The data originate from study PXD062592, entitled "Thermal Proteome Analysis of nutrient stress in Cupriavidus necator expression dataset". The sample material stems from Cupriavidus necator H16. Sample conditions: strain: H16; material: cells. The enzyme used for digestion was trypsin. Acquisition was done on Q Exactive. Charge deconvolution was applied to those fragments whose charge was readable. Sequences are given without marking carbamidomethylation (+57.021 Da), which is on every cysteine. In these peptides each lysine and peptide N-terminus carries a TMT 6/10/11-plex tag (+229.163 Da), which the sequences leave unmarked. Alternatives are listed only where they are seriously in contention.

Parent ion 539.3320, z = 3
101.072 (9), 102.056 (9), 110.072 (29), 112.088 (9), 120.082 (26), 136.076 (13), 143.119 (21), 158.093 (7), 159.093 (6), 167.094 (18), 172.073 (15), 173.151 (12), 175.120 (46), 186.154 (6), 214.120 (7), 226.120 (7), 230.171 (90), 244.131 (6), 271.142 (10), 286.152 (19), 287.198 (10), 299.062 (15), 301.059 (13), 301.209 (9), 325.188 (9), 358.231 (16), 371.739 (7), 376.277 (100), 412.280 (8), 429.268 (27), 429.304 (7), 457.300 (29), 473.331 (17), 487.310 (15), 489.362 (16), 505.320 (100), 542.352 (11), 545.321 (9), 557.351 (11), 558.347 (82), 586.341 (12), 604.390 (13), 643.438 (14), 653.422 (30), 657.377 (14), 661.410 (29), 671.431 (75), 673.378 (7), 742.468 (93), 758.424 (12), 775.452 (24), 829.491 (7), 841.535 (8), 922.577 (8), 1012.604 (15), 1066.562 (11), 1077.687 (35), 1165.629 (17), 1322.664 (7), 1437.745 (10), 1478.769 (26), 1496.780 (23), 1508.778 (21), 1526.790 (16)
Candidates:
1) GAVTLAVNGVEK 99%
PTMs: only the fixed ones | Share of listed intensity explained: 57% | Bond coverage: 10 of 11 | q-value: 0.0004 | Source protein: FAA hydrolase family protein (H16_A0361, Q0KEQ9) | Residues: 159-170 | Species: Cupriavidus necator | Observed mass: 1614.974 Da | Order not fixed by the main ion series: G1-A2
Fragment assignments: {"immonium E": 102.056, "internal-NG": 172.073, "internal-VN": 214.120, "whole tag": 230.171, "internal-VNG": 271.142, "b2": 358.231, "y1": 376.277, "a3": 429.304, "b3": 457.300, "y2-H2O": 487.310, "y2": 505.320, "b4": 558.347, "y3": 604.390, "a5": 643.438, "b5-H2O": 653.422, "y4": 661.410, "b5": 671.431, "b6": 742.468, "y5-NH3": 758.424, "y5": 775.452, "b7": 841.535, "b9": 1012.604}